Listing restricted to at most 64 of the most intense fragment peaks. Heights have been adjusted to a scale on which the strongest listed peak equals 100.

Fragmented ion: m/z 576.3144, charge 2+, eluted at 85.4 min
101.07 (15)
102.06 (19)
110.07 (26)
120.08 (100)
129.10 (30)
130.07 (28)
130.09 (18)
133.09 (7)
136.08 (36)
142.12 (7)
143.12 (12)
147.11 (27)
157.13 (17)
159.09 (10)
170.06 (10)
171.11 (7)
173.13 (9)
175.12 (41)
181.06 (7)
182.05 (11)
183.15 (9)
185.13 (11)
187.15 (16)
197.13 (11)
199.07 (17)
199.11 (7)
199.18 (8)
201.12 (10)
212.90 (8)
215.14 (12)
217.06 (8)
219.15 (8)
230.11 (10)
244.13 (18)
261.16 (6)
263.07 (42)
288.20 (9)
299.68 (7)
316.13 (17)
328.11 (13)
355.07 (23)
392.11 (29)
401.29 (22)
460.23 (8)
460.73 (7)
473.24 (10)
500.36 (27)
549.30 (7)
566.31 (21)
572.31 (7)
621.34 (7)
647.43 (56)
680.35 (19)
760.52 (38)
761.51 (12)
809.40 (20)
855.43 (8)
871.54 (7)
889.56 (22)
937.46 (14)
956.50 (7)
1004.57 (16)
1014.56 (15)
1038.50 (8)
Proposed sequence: M(+15.99)DELFVLIR (99%)
Mods: oxidation on M1
Chemical formula: C52H86N12O15S
Precursor error: +7.5 ppm
Backbone bonds with an ion: 8 of 8
Protein match: MIF4G domain-containing protein (MIF4GD, A9UHW6)
Neutral mass: 1150.614 Da
Order not fixed by the main ion series: none
Ions assigned: 175.12: y1, 288.20: y2, 401.29: y3, 500.36: y4, 647.43: y5, 760.52: y6, 889.56: y7, 1004.57: y8, 263.07: b2, 392.11: b3, 871.54: y7-H2O, 199.07: b2-CH4SO, 328.11: b3-CH4SO, 102.06: immonium E, 120.08: immonium F

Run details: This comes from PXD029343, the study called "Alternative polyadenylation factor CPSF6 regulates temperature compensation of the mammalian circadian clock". This sample is of Homo sapiens origin. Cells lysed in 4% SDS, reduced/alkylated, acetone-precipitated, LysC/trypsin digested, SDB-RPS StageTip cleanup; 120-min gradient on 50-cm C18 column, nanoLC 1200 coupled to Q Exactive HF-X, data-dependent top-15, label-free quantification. Conditions of this sample: strain: U-2 OS; material: cells. enzyme=trypsin. Fragmentation: HCD.